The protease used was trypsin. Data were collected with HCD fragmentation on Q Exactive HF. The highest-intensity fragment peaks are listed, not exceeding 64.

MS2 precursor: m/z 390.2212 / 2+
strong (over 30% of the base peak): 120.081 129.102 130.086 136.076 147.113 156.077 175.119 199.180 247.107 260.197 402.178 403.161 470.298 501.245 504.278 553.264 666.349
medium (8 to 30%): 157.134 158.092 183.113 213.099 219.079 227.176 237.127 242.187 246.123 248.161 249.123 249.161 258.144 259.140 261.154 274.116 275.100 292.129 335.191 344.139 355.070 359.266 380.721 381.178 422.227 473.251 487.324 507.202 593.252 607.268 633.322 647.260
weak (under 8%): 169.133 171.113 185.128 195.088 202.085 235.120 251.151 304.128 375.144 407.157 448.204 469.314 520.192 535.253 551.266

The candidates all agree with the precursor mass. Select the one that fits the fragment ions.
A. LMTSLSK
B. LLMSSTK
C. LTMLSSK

B
Matches among the b and y ions: 3 for A, 8 for B and 3 for C.

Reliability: 0.99
Peak identities: y(1)-H2O (129.10), y(1)-NH3 (130.09), y(1) (147.11), a(2) (199.18), b(2) (227.18), y(2) (248.16), y(3) (335.19), int(MSST) (407.16), y(4) (422.23), y(5)-H2O (535.25), y(5) (553.26), b(6) (633.32), y(6) (666.35)